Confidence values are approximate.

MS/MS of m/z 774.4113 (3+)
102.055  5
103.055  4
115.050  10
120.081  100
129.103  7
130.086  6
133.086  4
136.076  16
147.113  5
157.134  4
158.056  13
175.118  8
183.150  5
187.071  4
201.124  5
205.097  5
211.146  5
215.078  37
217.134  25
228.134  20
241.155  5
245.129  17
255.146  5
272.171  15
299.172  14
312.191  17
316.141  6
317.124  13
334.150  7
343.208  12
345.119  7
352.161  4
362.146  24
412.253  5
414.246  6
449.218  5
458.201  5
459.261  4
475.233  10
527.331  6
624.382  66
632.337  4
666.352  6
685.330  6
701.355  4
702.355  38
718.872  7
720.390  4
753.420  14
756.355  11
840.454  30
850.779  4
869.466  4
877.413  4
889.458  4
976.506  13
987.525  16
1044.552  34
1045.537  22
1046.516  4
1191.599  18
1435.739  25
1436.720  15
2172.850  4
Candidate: (+43.01)-NGFLNLALPFFGFSEPLAAPR (prob. 99%)
PTMs: carbamylation on the N-terminus
Elemental formula: C111H161N27O28
Precursor error: +5.0 ppm
Bond coverage: 16 of 20
Protein match: Ubiquitin-like modifier-activating enzyme 1 (UBA1, P22314)
Location: 924-944
Taxon: Homo sapiens
Neutral mass: 2320.212 Da
Order taken from the database: N5-L6, A7-L8, P9-F11
Ion assignments:
102.055 → imm E
120.081 → imm F
158.056 → b1
175.118 → y1
183.150 → internal LP-CO
205.097 → internal GF
211.146 → internal LP
215.078 → b2
217.134 → internal PF-CO
228.134 → internal LN
245.129 → internal PF
255.146 → y2-NH3
272.171 → y2
299.172 → internal NLA
334.150 → a3
343.208 → y3
345.119 → b3-NH3
362.146 → b3
412.253 → internal LNLA
414.246 → y4
449.218 → internal PFFG
458.201 → b4-NH3
475.233 → b4
527.331 → y5
624.382 → y6
685.330 → b6-NH3
702.355 → b6
753.420 → y7
840.454 → y8
987.525 → y9
1044.552 → y10
1435.739 → y13

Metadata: Sample organism: Homo sapiens. Conditions of this sample: material: cell line; strain: TOV112DR. The peptides come from proteins digested with trypsin. The data were collected using HCD fragmentation.